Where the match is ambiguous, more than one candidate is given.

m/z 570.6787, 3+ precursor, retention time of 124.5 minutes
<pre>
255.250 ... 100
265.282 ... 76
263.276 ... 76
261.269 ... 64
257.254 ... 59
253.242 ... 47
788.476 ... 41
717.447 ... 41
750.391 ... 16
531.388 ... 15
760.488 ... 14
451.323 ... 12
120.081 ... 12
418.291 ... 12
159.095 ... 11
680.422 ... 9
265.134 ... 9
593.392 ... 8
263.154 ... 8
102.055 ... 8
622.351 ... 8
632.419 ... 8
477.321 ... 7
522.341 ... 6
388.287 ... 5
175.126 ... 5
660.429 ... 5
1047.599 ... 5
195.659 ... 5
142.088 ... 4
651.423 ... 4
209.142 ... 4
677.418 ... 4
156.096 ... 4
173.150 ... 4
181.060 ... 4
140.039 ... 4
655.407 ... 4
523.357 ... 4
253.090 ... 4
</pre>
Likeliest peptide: (+304.21)-LLEGAIESAAK(+304.21)
How sure: 99%
PTMs: a TMTpro tag on the N-terminus and a TMTpro tag on K11
Monoisotopic mass: 1709.0220 Da
Error: -4.5 ppm
Share of listed intensity explained: 24%
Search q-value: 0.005
Protein match: Pantetheinase (Vnn1, G3I740)
Position in protein: 60-70
Species: Cricetulus griseus
Precursor neutral mass: 1709.014 Da
Specificity: one end was not made by the enzyme
Order not shown by the fragments: I6-E7
Labelled peaks: y1 = 451.323 | y3 = 593.392 | y4 = 680.422 | b1 = 418.291 | b2 = 531.388 | b3 = 660.429 | b4 = 717.447 | b5 = 788.476 | a3 = 632.419 | a5 = 760.488 | imm(E) = 102.055

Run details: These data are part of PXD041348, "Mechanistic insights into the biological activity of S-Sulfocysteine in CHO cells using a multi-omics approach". The sample comes from Cricetulus griseus. Cell pellets lysed in RIPA, reduced/alkylated, on-bead trypsin digestion (KingFisher), TMTpro 16plex labeling, mixed, high-pH reversed-phase fractionation; nanoLC on Aurora C18 column with timsTOF Pro in DDA-PASEF positive mode. Sample details: run type: fraction series; strain: CHO-K1 GS; material: cells; extract: tryptic peptides, high pH reversed-phase fraction; fraction: fraction 3. The proteins were cleaved with trypsin. Measurements were performed with timsTOF Pro as the instrument.